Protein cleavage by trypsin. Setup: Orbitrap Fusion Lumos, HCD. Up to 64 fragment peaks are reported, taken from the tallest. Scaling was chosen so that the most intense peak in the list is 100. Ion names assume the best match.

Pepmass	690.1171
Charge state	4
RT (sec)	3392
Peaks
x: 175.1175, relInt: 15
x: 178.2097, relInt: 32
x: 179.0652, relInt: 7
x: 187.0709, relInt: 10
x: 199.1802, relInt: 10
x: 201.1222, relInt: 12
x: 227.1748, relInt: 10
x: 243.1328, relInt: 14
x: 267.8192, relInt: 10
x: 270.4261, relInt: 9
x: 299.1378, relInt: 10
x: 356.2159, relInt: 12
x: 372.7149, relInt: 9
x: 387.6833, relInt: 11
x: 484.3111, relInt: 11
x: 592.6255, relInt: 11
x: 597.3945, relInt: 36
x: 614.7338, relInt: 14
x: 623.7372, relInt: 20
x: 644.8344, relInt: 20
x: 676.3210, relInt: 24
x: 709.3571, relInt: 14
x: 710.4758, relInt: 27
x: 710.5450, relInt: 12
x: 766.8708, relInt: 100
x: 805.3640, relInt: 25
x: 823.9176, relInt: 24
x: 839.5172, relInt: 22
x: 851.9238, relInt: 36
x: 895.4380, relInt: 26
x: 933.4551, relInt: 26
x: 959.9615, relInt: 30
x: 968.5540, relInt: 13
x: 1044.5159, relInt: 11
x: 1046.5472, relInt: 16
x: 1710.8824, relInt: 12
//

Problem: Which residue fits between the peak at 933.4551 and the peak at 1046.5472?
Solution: The gap amounts to 113.0921; the matching residue is leucine or isoleucine (L/I) at residue mass 113.0841.

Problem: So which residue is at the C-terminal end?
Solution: It is arginine (R).

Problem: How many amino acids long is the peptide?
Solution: 24 residues.

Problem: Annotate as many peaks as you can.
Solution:
175.1175	y1
187.0709	internal-EG
199.1802	internal-LI-CO
227.1748	internal-LI
243.1328	internal-IE
356.2159	internal-LIE
484.3111	b4
597.3945	b5
644.8344	y11²⁺
676.3210	y6
709.3571	y12²⁺
710.4758	b6
766.8708	y13²⁺
805.3640	y7
839.5172	b7
851.9238	y15²⁺
895.4380	y16²⁺
933.4551	y8
959.9615	y17²⁺
968.5540	b8
1046.5472	y9

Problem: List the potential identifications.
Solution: KLIELLEESGIDELEIKEGEESVR [near certain]

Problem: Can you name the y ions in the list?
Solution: y1, y6, y7, y8, y9, y11, y12, y13, y15, y16 and y17.

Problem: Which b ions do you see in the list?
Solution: b4, b5, b6, b7 and b8.

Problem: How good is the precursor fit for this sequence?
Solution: Using the theoretical m/z of 690.1156, one obtains an error of +2.2 ppm.